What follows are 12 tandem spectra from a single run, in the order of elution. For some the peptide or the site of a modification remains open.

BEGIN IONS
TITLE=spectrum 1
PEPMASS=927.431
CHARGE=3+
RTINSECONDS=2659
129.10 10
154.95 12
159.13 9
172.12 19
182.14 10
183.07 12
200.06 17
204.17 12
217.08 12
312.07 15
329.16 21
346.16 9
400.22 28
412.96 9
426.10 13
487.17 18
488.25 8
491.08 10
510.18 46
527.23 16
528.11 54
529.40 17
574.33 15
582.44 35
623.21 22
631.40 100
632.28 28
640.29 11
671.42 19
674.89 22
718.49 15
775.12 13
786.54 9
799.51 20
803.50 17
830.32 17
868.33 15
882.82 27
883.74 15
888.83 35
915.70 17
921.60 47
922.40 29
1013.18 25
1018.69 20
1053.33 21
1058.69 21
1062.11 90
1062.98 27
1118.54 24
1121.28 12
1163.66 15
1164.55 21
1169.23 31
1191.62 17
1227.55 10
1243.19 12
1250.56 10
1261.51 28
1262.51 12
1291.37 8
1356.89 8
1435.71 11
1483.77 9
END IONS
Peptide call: unidentified

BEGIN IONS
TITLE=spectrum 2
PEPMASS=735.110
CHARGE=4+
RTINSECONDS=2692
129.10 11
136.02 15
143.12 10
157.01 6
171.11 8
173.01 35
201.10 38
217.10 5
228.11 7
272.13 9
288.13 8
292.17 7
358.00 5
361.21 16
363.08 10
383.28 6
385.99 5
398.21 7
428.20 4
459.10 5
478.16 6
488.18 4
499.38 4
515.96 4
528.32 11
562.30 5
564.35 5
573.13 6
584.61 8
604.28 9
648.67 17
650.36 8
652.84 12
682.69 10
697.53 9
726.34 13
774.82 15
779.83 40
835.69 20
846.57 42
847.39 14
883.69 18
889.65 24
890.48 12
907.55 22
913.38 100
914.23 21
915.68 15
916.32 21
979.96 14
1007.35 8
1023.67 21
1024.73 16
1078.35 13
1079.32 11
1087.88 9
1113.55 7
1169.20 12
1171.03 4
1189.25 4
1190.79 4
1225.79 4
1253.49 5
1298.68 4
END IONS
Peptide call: AEAESLYQSKYEELQITAGRHGDSVR 0.95
Share of listed intensity explained: 49%
Bonds covered: 10 of 25
Order not fixed by the main ion series: A1-E2, K10-I16, T17-D23, S24-R26
Peak labels:
Y immonium: 136.02
a2: 173.01
b2: 201.10
b3: 272.13
y3: 361.21
b5: 488.18
y10++: 528.32
y20+++: 779.83
y22+++: 846.57
y8 or y23-H2O+++: 883.69
y23+++: 889.65
y24+++: 913.38
y17++: 979.96
y18++: 1023.67
y19++: 1087.88
y20++: 1169.20
y21++: 1225.79
b11-NH3: 1253.49

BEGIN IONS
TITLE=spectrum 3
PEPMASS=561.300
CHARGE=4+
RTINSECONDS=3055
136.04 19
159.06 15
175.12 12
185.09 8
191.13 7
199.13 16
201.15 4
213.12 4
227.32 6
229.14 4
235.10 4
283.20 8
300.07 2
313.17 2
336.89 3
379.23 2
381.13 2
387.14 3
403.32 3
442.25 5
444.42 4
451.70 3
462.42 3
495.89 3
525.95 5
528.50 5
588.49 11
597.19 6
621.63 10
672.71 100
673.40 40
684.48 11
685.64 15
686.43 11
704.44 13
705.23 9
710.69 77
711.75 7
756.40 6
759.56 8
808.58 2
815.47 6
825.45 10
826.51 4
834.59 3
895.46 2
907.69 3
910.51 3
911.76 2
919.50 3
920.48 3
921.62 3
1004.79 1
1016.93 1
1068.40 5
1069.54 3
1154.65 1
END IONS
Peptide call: ILTERGYSFTTTAEREIVR 0.90
Share of listed intensity explained: 48%
Bonds covered: 5 of 18
Order not fixed by the main ion series: T3-F9, T10-E14, R15-V18
Peak labels:
Y immonium: 136.04
y1: 175.12
a2: 199.13
b2: 227.32
y5++: 336.89
y10++: 588.49
y5: 672.71
b18-H2O+++ or b18-NH3+++: 684.48
y18+++: 710.69

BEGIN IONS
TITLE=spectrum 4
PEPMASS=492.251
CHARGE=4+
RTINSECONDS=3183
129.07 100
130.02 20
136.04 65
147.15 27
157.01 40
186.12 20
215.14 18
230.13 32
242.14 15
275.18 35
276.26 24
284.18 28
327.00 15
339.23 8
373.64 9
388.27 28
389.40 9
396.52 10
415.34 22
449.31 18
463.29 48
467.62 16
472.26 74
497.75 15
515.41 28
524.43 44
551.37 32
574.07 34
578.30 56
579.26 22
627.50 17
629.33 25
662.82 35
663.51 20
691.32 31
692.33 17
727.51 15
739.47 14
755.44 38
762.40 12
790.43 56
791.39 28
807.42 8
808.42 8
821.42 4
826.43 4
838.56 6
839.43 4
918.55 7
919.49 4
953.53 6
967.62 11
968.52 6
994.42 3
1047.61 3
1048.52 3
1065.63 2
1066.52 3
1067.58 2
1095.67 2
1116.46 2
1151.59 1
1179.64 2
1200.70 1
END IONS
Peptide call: QELPFMATENIIMAMVK 0.65 or TLSLQATSEDEVNMWIK with an M+1 precursor 0.05
Different peptides fit this precursor.
Peak labels, assuming the first:
y1-H2O: 129.07
y1: 147.15
b3++: 186.12
a2: 230.13
b6++: 373.64
b9-H2O++: 515.41
b9++: 524.43
b8: 918.55
b9: 1047.61

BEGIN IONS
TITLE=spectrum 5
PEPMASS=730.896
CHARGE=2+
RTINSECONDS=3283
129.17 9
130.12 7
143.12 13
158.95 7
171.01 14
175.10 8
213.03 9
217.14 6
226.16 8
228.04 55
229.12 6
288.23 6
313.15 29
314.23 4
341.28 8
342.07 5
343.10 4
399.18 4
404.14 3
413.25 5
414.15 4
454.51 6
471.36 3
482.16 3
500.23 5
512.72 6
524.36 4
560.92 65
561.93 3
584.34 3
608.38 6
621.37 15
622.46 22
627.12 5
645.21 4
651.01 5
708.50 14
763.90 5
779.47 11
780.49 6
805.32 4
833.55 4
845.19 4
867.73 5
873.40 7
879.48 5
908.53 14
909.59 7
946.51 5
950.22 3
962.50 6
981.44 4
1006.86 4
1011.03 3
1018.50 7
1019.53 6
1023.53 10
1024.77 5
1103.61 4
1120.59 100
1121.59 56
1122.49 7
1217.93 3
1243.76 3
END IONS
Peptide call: GLGLPDEASPVHLR 0.99
Share of listed intensity explained: 65%
Bonds covered: 11 of 13
Order not fixed by the main ion series: G1-L2, V11-H12
Peak labels:
a2: 143.12
b2: 171.01
y1: 175.10
b3: 228.04
y2: 288.23
a4: 313.15
b4: 341.28
y4: 524.36
y10++: 560.92
y5: 621.37
y6: 708.50
y7: 779.47
y7 13C: 780.49
y8: 908.53
y8 13C: 909.59
b11-H2O: 1018.50
y9: 1023.53
y10-NH3: 1103.61
y10: 1120.59
y10 13C: 1121.59

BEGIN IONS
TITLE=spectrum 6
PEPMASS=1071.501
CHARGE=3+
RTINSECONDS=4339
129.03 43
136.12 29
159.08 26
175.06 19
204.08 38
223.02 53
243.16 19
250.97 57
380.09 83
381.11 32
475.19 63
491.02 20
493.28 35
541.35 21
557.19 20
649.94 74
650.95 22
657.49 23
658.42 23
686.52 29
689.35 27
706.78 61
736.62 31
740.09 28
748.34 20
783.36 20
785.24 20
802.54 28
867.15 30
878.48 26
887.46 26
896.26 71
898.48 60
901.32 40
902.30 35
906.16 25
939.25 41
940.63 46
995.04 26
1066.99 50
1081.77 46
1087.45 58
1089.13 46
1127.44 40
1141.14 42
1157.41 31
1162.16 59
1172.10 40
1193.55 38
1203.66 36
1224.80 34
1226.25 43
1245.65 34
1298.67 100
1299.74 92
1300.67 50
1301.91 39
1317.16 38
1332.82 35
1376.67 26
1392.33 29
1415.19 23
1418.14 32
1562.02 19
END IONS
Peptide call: not identified

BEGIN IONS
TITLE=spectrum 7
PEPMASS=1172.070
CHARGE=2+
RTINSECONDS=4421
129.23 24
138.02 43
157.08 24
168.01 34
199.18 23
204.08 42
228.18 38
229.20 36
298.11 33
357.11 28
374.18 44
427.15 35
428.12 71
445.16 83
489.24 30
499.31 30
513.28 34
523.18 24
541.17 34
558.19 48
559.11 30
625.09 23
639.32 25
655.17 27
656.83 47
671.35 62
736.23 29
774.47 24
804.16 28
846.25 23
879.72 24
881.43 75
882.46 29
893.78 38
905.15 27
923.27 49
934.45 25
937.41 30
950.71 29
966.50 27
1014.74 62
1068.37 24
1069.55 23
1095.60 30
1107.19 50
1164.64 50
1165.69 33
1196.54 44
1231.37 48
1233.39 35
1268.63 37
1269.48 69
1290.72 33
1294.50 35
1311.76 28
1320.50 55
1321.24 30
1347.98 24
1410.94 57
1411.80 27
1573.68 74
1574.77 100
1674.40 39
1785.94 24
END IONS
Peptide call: DSNGAILVYDVTDEDSFQKVK 0.90
Share of listed intensity explained: 29%
Bonds covered: 7 of 20
Order not fixed by the main ion series: D1-A5, Y9-V11, D13-D15, S16-K21
Peak labels:
y2-H2O: 228.18
b4-NH3: 357.11
y3 or b4: 374.18
b5-H2O: 427.15
b5-NH3: 428.12
b5: 445.16
b6-NH3: 541.17
b6: 558.19
y11-H2O++: 639.32
b7: 671.35
y6: 736.23
y15++: 893.78
y9: 1095.60
y10: 1196.54
y13: 1573.68
y15: 1785.94

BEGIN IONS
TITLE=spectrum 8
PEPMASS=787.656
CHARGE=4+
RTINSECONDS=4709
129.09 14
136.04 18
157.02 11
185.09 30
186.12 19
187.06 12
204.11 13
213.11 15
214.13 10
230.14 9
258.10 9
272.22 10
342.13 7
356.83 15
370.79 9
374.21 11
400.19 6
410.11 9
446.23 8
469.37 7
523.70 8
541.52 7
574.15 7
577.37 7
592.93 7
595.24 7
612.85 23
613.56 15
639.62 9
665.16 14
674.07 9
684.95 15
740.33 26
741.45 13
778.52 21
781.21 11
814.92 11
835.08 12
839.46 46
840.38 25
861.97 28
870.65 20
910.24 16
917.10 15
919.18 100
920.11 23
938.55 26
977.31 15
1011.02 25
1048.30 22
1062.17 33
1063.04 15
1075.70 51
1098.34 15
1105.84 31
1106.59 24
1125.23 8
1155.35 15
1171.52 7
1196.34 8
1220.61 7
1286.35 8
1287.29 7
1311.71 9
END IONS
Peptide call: VRASYYVVSGNDPANGEPSRAVLDALLEGK 0.99
Share of listed intensity explained: 41%
Bonds covered: 12 of 29
Order not fixed by the main ion series: V1-Y5, G10-D12, N15-E17, P18-S19, R20-L26, L27-E28, G29-K30
Peak labels:
y1-H2O or b2++: 129.09
Y immonium: 136.04
y2: 204.11
b6++: 370.79
y4: 446.23
b5: 577.37
y11++: 592.93
y13++: 684.95
b6 or b14++: 740.33
y16++: 835.08
b7: 839.46
b7 13C: 840.38
y17++: 870.65
y18++: 919.18
b8: 938.55
y21++: 1062.17
y22++: 1105.84
y23++: 1155.35
b12: 1311.71

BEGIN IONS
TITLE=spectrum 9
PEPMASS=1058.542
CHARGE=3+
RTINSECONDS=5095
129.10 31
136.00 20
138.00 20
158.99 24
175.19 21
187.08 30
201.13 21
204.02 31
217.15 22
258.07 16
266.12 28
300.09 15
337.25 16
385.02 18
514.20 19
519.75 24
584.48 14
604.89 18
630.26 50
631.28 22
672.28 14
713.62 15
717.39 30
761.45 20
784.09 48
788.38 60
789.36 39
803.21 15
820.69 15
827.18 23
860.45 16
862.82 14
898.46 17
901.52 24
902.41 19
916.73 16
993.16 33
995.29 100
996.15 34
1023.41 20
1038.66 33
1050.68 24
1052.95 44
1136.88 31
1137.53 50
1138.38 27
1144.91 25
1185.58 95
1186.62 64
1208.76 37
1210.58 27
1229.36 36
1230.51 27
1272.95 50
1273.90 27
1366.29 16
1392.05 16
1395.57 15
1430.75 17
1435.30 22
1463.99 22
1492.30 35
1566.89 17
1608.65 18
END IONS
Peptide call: [+42.0106]-AERESGLGGGAASPPAASPFLGLHIASPPNFR 0.90
Share of listed intensity explained: 51%
Bonds covered: 14 of 31
Order not fixed by the main ion series: A1-G6, L7-A11, A12-S13, P19-L21, G22-L23, P28-F31
Peak labels:
y1: 175.19
b11++: 514.20
y9++: 519.75
y11++: 604.89
y5: 630.26
y5 13C: 631.28
b6: 672.28
y6: 717.39
b17++: 761.45
y7: 788.38
y7 13C: 789.36
y15++: 827.18
y16++: 862.82
y17++: 898.46
y8: 901.52
y19++: 995.29
y9 or y20++: 1038.66
precursor-H2O+++: 1052.95
b24++: 1137.53
b13: 1185.58
b13 13C: 1186.62
y11: 1208.76
b26++: 1229.36
b27++: 1272.95
b18: 1608.65

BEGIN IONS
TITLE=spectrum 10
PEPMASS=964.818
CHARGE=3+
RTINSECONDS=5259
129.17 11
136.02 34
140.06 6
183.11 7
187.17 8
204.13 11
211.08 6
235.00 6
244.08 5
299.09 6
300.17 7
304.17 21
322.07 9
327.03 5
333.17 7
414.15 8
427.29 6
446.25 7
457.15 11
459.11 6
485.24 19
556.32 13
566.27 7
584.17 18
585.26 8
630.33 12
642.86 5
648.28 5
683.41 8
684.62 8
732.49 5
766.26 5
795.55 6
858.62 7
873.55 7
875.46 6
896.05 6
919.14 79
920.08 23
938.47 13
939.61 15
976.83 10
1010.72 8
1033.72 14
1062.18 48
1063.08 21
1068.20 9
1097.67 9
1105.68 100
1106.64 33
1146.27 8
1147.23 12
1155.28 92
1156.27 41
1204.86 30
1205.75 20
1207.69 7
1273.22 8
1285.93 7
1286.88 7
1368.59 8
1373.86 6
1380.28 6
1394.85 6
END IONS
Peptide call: ASYYVVSGNDPANGEPSRAVLDALLEGK 0.99
Share of listed intensity explained: 65%
Bonds covered: 15 of 27
Order not fixed by the main ion series: A1-Y3, P11-E15, P16-V20, L21-D22, A23-L24
Peak labels:
y1-H2O: 129.17
Y immonium: 136.02
y2-NH3: 187.17
y2: 204.13
b3-H2O: 304.17
b3: 322.07
y3: 333.17
b8++: 414.15
y4: 446.25
a4: 457.15
b4: 485.24
a5: 556.32
b5-H2O: 566.27
b5: 584.17
b5 13C: 585.26
y6: 630.33
b6: 683.41
y8: 858.62
y18++: 919.14
y9-H2O: 939.61
y19++: 976.83
y10-H2O: 1010.72
y20++: 1033.72
y21++: 1062.18
y22++: 1105.68
y23++: 1155.28
y24++: 1204.86
y13: 1368.59
b27++: 1373.86

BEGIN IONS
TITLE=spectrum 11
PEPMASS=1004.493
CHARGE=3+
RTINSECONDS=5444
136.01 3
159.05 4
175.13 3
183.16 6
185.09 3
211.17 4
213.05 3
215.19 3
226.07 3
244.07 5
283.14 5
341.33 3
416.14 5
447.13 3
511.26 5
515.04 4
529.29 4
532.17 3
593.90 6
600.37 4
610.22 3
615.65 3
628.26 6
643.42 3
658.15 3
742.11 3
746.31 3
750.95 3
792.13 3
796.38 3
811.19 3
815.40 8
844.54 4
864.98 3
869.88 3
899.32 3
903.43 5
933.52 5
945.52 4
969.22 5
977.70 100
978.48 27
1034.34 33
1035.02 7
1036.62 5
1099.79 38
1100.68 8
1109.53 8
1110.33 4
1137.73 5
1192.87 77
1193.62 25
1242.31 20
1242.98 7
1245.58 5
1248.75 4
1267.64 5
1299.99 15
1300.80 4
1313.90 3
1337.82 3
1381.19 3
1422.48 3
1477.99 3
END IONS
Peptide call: LGDQDVWMLPQVEWQPGETLRGTAER 0.99
Share of listed intensity explained: 60%
Bonds covered: 12 of 25
Order not fixed by the main ion series: L1-Q4, P10-Q11, W14-Q15, P16-E18, T19-E25
Peak labels:
W immonium: 159.05
y1: 175.13
b5-H2O: 511.26
b5: 529.29
y11++: 593.90
b6-H2O: 610.22
b6: 628.26
y13++: 750.95
b7-H2O: 796.38
y14++: 815.40
y15++: 864.98
y8: 903.43
b8: 945.52
y17++: 977.70
y18++: 1034.34
y19++: 1099.79
y20++: 1192.87
y21++: 1242.31
y22++: 1299.99

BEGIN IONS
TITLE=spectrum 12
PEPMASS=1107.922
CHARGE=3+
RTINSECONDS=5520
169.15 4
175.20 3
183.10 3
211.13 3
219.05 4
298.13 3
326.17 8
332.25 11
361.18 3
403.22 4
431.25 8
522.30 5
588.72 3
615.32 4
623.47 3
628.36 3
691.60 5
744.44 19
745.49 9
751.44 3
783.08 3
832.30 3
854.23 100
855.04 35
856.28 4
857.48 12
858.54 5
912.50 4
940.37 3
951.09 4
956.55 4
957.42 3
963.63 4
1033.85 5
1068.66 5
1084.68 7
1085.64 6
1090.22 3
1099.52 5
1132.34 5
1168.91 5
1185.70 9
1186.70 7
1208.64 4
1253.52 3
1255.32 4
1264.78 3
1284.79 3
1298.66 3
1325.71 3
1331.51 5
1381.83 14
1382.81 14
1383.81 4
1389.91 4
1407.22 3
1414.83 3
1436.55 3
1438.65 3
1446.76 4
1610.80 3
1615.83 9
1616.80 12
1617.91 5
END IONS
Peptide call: AFLVIADSLQQKDGEPPMPVTGAVLPSGNTLR 0.99
Share of listed intensity explained: 60%
Bonds covered: 15 of 31
Order not fixed by the main ion series: A1-F2, D7-Q11, K12-E15, P16-M18, G22-A23, P26-L31
Peak labels:
y1: 175.20
b2: 219.05
b3: 332.25
b4: 431.25
b6: 615.32
y14++: 691.60
y7: 744.44
y7 13C: 745.49
y17++: 854.23
y8: 857.48
y8 13C: 858.54
b9-H2O: 912.50
y9: 956.55
y21++: 1068.66
y11: 1084.68
y12: 1185.70
b11: 1186.70
y13: 1284.79
y14: 1381.83
y14 13C: 1382.81
y27++: 1389.91
b15: 1615.83
y31-H2O++: 1616.80

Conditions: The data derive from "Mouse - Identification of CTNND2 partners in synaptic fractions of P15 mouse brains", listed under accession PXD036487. Sample from Mus musculus. For digestion, trypsin was used. The mass spectrometer used was Orbitrap Fusion, with HCD as the fragmentation method. The fragment scans are low resolution (about ±0.5 m/z).